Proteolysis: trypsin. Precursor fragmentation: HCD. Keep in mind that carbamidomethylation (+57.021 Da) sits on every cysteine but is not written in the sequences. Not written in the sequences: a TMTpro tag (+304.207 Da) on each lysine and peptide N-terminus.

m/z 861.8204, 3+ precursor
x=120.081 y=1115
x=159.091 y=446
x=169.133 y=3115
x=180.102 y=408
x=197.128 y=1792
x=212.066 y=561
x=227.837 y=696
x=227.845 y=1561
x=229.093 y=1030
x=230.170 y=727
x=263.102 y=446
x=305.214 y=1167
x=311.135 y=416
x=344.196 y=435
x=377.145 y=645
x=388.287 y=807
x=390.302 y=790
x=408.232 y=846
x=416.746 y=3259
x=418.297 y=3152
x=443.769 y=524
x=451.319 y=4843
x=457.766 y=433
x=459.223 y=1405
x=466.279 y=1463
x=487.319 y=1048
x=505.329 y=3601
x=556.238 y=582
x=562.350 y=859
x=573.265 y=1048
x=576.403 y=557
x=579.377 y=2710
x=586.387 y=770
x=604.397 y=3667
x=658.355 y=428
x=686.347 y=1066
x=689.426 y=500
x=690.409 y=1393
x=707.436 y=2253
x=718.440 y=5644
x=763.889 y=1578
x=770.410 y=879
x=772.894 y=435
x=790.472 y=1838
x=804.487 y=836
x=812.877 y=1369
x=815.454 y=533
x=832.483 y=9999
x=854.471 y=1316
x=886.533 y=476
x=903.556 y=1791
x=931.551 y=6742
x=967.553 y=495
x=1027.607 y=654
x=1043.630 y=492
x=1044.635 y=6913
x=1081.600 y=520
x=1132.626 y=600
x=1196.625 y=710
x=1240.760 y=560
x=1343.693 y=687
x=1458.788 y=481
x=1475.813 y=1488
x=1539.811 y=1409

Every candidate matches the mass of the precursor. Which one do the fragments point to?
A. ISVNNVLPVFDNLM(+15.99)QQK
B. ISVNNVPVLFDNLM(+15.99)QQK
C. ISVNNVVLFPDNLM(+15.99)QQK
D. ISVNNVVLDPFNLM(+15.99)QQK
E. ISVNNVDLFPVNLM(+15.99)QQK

It is A, ISVNNVLPVFDNLM(+15.99)QQK. Matched b and y ions per candidate: 18 for A, 15 for B, 13 for C, 12 for D and 12 for E.

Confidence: 99%
Peak annotations:
120.081	F immonium
169.133	PV-CO internal
197.128	PV internal
229.093	NN internal
263.102	FD internal
305.214	cleaved tag
344.196	PVF internal
377.145	FDN internal
390.302	a1
418.297	b1
451.319	y1
459.223	PVFD internal
487.319	b2-H2O
505.329	b2
562.350	y2-NH3
573.265	PVFDN internal
576.403	a3
579.377	y2
586.387	b3-H2O
604.397	b3
686.347	PVFDNL internal
689.426	y3-H2O
690.409	y3-NH3
707.436	y3
718.440	b4
770.410	y10++
790.472	y4-CH4SO
804.487	a5
815.454	b5-NH3
832.483	b5
854.471	y4
903.556	a6
931.551	b6
967.553	y5
1027.607	b7-NH3
1044.635	b7
1081.600	y6
1132.626	y7-CH4SO
1196.625	y7
1240.760	b9
1343.693	y8
1475.813	y10-CH4SO
1539.811	y10